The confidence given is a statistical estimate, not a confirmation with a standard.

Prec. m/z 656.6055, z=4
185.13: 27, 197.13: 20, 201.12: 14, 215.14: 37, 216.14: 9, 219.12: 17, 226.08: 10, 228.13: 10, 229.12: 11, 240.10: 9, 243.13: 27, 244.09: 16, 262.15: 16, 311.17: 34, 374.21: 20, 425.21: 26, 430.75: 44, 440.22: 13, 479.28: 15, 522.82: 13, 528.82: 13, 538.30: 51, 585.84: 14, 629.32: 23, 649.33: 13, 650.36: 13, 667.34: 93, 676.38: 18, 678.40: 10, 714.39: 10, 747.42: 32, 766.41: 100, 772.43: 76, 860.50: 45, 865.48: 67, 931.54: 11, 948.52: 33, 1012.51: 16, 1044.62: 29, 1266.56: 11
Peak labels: 262.15 -> y2+, 425.21 -> y3+, 538.30 -> y4+, 667.34 -> y5+, 766.41 -> y6+, 865.48 -> y7+, 1012.51 -> y8+, 185.13 -> b2+, 747.42 -> b7+, 374.21 -> b7++, 860.50 -> b8+, 430.75 -> b8++, 931.54 -> b9+, 1044.62 -> b10+, 522.82 -> b10++, 649.33 -> y5-H2O+, 948.52 -> y8-CH4SO+, 197.13 -> int(PV), 201.12 -> int(VE-CO), 215.14 -> int(EL-CO), 226.08 -> int(NE-H2O), 229.12 -> int(VE), 243.13 -> int(EL), 244.09 -> int(NE), 311.17 -> int(PVN), 440.22 -> int(PVNE), 676.38 -> int(PAKEHI)
Potential peptides:
* ALPAKEHIALPVNEQM(ox)VVELYSR | 0.99
Chemical formula: C117H191N31O35S
Precursor error: +3.4 ppm
Intensity explained: 78%
Bonds covered: 12 of 22
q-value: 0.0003
From protein: Small ribosomal subunit protein uS4 (rpsD, A0A0K2G9P3)
Protein positions: 186-208
Species: Nitrospira moscoviensis
Observed mass: 2622.393 Da
Residues whose order the peaks leave open: A1-L2, P3-H7, P11-Q15, S22-R23

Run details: The sample is from Nitrospira moscoviensis. Recorded for this sample: strain: M-1; genome: NZ_CP011801.1; material: cells; medium: NOB mineral salts medium with nitrite; setting: membrane bioreactor, steady state; extract: membrane protein fraction (DDM solubilised). Digestion protease: trypsin. The measurements were made on Q Exactive.